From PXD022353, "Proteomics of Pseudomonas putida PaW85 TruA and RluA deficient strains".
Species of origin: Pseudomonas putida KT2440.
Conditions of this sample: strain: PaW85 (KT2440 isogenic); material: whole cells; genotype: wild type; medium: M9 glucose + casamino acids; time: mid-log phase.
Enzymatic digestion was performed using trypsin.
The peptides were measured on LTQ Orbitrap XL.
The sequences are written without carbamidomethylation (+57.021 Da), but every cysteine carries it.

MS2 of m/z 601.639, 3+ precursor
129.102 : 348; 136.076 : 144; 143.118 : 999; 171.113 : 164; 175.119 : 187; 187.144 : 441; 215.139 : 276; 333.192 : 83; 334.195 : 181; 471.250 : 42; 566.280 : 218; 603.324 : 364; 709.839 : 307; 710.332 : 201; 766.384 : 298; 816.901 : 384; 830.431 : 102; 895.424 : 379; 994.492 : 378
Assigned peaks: {"175.119": "y1", "603.324": "y5", "766.384": "y6", "895.424": "y7", "994.492": "y8", "566.280": "y9²⁺", "709.839": "y12²⁺", "816.901": "y14²⁺", "171.113": "b2", "143.118": "a2", "187.144": "internal IT-CO", "215.139": "internal IT", "136.076": "Imm-Y"}
Peptide: GITIN(+0.98)TAHVEYNSNIR (prob. 95%)
Modifications: deamidation on N5 | Monoisotopic mass: 1801.8959 Da | Explained intensity: 83% | Backbone bonds with an ion: 8 of 15 | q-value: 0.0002 | Protein match: Elongation factor Tu-B (tufB, Q88QN7) | Location: 60-75 | Organism: Pseudomonas putida | Stretches of unproven order: G1-I2, T3-I4, N5-A7, N12-I15